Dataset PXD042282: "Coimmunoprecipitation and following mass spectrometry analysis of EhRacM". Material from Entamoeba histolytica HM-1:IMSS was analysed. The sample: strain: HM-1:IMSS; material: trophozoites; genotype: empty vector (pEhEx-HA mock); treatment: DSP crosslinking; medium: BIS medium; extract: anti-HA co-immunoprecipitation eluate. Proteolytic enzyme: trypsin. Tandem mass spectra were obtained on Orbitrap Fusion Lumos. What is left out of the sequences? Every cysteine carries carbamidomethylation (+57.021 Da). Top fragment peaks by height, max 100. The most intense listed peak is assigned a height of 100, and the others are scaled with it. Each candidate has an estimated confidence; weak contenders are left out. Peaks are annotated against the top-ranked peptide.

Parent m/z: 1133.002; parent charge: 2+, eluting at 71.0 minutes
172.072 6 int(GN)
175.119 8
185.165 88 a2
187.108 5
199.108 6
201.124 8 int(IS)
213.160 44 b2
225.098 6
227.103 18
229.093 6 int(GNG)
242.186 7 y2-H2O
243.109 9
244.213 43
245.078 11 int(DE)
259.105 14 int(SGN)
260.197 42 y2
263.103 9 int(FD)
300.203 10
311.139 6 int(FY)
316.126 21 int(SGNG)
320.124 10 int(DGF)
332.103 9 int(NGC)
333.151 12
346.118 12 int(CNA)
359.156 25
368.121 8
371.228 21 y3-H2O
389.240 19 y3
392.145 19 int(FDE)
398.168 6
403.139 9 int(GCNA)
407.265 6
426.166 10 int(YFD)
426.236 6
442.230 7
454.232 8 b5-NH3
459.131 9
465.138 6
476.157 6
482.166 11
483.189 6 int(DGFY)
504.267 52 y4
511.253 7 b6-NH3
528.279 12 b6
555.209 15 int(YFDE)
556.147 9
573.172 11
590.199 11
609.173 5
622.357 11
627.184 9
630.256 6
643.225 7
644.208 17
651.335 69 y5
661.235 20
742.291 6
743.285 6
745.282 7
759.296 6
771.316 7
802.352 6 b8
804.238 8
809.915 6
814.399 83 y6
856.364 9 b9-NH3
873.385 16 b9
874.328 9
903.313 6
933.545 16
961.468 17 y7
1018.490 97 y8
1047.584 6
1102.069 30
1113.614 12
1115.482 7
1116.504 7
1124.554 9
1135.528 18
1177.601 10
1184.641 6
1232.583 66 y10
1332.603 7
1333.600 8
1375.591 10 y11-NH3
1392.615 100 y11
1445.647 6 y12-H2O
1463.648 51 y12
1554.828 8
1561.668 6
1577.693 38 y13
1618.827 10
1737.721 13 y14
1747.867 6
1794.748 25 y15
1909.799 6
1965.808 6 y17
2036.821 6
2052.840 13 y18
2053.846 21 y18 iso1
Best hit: VISGNGCNACVDGFYFDEIK, probability 99%
Mods: only the fixed ones | Chemical formula: C98H145N25O33S2 | Calculated mass: 2263.9878 Da | Species: Entamoeba histolytica | Neutral mass: 2263.989 Da